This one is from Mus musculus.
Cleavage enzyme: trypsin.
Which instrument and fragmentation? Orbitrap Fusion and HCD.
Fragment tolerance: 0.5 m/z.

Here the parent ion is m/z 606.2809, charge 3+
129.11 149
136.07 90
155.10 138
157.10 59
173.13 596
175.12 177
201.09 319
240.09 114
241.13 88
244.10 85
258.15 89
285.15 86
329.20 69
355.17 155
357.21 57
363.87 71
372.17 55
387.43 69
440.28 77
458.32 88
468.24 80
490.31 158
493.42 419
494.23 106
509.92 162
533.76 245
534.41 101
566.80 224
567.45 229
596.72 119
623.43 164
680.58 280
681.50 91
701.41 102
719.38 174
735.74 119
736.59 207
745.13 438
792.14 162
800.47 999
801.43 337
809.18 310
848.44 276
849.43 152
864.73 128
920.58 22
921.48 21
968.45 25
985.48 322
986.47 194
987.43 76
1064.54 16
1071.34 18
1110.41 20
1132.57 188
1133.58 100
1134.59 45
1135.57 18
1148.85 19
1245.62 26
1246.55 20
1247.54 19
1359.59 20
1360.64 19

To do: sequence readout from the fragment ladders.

In neutral form, the 3+ precursor at m/z 606.2809 has a mass of 1815.821 Da.

Stepping through the y ions from the C-terminus, beginning from water plus a proton (19.018):
y1 175.12: +156.10 = R
y3 387.43: +212.31 = maybe D + P, or L/I + V; order not shown
y4 490.31: +102.88 = C
y6 719.38: +229.07 = maybe D + N, or K/Q + T; order not shown
y7 848.44: +129.06 = E
y8 985.48: +137.04 = H
y9 1132.57: +147.09 = F
y10 1245.62: +113.05 = L/I
y11 1359.59: +113.97 = N
How far from the last y ion to MH+? 457.24 = residues not identified by this step

Start at 1.007 (a proton) and follow the b series from the N-terminus:
b2 201.09: +200.08 = maybe A + E, or C + P, or L/I + S, or T + V; order not shown
b3 329.20: +128.11 = K/Q
b4 458.32: +129.12 = E

Putting the steps together: (200.08 Da)(K/Q)ENLFHE(229.07 Da)C(212.31 Da)R. This is not a full sequence. Leu and Ile weigh the same, so both are written L.

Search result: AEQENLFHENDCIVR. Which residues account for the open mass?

Gap 200.08 -> AE (200.080)
Gap 229.07 -> ND (229.070)
Gap 212.31 -> IV (212.152)
Whole peptide: calculated 1815.821 Da, measured 1815.821.

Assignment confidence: secure
Assignments:
mz,ion
157.10,y1-H2O+
173.13,a2+
175.12,y1+
201.09,b2+
329.20,b3+
387.43,y3+
440.28,b4-H2O+
458.32,b4+
490.31,y4+
493.42,y8++
566.80,y9++
623.43,y10++
680.58,y11++
701.41,y6-H2O+
719.38,y6+
745.13,y12++
809.18,y13++
848.44,y7+
849.43,y7+ isotope
968.45,y8-NH3+
985.48,y8+
986.47,y8+ isotope
1132.57,y9+
1133.58,y9+ isotope
1245.62,y10+
1246.55,y10+ isotope
1359.59,y11+
1360.64,y11+ isotope